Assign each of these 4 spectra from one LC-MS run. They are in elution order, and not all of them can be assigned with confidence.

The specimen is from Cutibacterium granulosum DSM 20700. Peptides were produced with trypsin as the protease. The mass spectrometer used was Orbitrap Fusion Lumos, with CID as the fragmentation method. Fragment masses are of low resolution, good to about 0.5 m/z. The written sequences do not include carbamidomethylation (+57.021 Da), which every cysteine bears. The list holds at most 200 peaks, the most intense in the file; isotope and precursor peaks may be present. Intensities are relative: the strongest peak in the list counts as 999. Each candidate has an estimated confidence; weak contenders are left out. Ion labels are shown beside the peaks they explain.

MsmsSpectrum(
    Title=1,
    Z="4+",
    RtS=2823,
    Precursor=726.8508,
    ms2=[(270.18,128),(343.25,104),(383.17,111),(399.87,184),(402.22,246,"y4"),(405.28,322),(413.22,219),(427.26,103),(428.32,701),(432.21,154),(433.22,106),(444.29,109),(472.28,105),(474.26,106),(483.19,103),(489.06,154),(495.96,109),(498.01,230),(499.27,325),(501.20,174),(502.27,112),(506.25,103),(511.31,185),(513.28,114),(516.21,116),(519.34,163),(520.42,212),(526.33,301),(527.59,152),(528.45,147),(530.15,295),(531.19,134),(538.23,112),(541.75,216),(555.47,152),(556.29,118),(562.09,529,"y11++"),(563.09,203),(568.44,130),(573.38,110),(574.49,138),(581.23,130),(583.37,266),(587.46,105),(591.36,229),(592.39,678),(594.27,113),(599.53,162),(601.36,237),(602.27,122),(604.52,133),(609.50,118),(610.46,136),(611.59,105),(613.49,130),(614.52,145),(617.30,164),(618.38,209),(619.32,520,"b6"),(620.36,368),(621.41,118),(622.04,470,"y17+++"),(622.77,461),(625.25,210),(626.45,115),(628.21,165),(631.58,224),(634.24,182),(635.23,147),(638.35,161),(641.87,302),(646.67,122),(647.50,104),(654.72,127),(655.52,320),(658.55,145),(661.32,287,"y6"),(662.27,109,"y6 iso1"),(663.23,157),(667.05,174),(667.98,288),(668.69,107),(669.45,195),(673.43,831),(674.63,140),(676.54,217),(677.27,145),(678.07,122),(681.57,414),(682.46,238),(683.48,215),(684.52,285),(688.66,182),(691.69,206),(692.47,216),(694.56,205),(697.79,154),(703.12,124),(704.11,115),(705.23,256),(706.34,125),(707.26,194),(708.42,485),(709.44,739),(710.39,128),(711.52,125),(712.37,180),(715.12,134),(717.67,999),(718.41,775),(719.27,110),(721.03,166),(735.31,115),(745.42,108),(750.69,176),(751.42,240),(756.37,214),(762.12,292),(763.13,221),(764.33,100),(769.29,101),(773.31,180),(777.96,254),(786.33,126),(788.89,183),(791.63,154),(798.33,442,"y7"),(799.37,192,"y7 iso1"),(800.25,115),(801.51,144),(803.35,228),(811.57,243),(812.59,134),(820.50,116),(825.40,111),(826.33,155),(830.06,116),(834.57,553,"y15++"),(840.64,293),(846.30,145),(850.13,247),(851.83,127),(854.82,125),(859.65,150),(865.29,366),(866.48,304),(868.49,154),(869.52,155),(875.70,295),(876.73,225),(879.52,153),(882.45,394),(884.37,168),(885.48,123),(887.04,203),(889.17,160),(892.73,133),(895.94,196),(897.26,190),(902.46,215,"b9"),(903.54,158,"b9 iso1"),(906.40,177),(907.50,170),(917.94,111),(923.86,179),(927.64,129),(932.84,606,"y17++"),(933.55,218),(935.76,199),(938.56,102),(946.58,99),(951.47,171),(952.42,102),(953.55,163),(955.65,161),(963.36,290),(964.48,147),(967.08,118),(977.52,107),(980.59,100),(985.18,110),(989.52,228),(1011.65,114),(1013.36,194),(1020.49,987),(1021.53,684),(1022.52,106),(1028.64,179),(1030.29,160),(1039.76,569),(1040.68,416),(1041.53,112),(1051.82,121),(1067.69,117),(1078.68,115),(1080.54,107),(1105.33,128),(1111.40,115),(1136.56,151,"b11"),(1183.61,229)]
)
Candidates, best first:
* VDGPLHPADHPVDDEWAGPVHMQGIGR at M+2 (99%)
Precursor neutral mass: 2903.374 Da (M+2 peak)

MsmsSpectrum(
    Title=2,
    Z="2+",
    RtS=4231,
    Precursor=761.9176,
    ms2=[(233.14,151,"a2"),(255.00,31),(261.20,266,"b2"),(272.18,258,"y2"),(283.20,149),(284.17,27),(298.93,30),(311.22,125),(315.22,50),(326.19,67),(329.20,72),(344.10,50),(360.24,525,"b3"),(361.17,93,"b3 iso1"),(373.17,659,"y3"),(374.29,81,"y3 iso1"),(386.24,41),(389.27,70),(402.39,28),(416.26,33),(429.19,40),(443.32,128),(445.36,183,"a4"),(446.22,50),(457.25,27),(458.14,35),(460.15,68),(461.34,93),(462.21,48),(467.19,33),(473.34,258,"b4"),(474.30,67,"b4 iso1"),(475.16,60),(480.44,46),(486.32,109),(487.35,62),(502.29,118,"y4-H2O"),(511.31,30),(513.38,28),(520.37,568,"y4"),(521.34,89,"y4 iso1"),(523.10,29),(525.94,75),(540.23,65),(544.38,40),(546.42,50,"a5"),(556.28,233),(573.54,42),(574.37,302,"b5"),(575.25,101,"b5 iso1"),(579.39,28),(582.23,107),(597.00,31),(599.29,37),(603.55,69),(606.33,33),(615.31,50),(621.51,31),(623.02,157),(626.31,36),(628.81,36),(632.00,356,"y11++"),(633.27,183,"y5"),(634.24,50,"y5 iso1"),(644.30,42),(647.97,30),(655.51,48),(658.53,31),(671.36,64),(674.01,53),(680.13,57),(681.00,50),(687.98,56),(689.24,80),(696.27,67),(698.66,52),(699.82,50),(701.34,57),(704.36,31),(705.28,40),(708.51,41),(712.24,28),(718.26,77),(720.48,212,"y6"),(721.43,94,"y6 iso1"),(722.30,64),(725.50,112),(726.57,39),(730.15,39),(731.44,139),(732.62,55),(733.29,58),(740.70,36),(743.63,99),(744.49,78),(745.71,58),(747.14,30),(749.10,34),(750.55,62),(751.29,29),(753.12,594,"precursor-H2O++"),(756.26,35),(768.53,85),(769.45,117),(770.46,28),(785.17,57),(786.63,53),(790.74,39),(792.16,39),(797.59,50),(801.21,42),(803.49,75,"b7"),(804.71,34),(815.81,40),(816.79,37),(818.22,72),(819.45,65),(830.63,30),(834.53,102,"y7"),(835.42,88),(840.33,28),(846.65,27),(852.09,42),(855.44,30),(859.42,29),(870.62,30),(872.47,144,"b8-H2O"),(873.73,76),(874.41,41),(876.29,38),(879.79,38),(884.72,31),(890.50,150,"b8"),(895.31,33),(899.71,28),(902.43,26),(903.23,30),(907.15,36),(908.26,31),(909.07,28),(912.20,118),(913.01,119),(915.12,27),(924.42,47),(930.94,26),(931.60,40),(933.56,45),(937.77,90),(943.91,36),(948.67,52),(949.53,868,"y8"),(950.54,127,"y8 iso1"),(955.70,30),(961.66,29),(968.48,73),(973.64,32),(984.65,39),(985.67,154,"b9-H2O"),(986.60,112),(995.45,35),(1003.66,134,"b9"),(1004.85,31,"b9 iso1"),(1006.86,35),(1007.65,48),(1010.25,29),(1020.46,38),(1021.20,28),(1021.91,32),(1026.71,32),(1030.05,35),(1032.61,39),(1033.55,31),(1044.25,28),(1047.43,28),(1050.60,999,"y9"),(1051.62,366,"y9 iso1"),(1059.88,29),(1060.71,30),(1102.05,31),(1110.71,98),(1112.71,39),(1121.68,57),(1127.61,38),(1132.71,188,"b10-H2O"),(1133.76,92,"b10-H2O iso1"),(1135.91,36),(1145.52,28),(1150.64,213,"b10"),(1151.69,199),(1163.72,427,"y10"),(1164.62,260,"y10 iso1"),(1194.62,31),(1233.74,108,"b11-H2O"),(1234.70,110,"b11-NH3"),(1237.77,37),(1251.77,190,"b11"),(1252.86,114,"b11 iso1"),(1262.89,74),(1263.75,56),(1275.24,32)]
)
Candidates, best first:
* FLVLTN(+0.98)NSIFTPR (65%)
* FLVLTNN(+0.98)SIFTPR (35%)
Precursor neutral mass: 1521.821 Da

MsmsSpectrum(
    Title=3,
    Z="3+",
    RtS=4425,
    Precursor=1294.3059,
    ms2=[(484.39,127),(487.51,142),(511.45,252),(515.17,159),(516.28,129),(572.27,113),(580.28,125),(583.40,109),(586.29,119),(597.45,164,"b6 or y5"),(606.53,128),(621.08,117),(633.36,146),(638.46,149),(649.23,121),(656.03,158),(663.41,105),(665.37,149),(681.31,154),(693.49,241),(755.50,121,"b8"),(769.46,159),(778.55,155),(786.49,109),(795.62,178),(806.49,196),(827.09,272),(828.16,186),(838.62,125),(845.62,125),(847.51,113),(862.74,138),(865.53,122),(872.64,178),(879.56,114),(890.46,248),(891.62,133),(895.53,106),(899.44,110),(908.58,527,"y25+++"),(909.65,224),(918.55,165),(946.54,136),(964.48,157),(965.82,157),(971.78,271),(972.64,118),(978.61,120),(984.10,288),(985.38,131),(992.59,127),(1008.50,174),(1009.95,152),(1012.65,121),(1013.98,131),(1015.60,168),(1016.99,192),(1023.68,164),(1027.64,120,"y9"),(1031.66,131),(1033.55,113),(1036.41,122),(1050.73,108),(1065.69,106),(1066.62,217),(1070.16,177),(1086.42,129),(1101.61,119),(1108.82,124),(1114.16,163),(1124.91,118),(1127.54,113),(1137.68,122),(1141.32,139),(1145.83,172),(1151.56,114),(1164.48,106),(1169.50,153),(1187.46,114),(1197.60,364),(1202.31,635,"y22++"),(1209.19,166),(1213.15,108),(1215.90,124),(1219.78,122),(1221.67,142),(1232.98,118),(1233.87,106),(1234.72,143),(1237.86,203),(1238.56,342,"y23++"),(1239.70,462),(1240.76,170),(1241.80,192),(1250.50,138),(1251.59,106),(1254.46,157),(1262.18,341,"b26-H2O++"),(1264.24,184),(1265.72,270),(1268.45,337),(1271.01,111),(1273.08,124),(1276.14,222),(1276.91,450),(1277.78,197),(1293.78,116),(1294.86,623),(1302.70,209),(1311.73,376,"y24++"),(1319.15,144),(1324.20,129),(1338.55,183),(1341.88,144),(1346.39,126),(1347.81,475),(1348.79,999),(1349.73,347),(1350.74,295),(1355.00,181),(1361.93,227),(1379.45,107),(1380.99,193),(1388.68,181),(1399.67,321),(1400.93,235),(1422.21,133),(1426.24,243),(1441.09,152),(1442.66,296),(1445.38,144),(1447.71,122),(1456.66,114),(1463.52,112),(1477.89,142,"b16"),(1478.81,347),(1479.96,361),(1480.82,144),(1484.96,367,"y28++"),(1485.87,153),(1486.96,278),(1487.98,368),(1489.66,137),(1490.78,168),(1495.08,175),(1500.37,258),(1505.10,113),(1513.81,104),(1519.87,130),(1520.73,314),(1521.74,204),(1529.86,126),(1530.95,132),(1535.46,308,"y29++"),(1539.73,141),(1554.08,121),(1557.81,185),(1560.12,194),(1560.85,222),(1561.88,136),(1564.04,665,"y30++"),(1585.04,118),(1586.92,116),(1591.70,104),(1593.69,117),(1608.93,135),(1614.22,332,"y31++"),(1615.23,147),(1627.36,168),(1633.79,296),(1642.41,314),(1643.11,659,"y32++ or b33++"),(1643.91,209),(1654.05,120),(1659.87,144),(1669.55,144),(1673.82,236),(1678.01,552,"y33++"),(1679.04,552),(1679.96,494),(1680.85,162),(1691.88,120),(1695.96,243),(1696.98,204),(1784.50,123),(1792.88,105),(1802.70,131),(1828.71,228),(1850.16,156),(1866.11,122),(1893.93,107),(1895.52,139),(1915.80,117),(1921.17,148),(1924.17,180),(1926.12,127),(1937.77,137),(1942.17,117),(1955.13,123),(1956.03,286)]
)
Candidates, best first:
* ILDLAAGTGTSSATFAACGAEVYPTDISLGMLEVGHQ(+0.98)R (30%)
* ILDLAAGTGTSSATFAACGAEVYPTDISLGMLEVGHQR at M+1 (15%)
* none of these (55%)
Precursor neutral mass: 3879.896 Da

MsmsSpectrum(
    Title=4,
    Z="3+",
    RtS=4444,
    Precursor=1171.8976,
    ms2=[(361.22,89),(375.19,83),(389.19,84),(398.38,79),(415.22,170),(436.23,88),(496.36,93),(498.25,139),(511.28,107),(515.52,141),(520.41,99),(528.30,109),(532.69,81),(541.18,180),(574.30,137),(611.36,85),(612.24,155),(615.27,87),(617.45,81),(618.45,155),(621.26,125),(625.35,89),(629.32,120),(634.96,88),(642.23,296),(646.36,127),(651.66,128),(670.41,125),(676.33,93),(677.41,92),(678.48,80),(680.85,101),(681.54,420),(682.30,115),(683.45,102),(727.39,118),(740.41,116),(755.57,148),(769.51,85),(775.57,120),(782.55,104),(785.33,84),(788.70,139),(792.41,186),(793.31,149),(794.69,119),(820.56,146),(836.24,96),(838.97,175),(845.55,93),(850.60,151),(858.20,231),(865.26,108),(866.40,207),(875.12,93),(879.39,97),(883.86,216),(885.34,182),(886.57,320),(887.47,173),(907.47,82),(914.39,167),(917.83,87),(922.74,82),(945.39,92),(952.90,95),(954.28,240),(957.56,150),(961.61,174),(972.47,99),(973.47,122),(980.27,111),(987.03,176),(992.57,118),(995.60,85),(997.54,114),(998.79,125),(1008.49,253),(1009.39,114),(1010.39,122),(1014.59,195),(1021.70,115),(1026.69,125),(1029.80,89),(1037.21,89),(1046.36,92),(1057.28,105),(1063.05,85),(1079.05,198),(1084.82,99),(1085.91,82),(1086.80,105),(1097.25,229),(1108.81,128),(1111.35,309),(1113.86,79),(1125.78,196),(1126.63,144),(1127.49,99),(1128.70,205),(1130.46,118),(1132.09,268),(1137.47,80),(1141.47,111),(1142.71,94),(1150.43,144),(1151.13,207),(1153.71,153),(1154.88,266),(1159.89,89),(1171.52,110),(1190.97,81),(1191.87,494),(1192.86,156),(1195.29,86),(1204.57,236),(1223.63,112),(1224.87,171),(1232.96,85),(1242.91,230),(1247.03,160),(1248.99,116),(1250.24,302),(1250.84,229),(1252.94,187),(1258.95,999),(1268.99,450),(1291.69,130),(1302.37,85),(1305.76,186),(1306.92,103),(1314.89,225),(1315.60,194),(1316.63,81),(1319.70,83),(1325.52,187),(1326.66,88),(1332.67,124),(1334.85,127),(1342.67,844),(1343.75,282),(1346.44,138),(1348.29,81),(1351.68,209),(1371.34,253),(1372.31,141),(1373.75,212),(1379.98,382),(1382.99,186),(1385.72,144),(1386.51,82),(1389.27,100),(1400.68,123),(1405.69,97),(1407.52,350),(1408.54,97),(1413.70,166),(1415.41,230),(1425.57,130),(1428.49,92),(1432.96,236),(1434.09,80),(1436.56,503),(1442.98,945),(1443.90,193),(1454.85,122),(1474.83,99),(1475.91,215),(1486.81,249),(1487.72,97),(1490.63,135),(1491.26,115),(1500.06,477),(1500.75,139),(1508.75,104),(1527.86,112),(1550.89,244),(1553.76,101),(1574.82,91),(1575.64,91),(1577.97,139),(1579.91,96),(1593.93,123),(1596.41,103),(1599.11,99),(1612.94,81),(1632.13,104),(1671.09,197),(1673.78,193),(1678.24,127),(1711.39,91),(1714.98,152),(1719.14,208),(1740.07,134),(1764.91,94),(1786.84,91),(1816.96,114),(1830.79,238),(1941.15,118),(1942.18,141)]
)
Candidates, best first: not identified
Precursor neutral mass: 3512.671 Da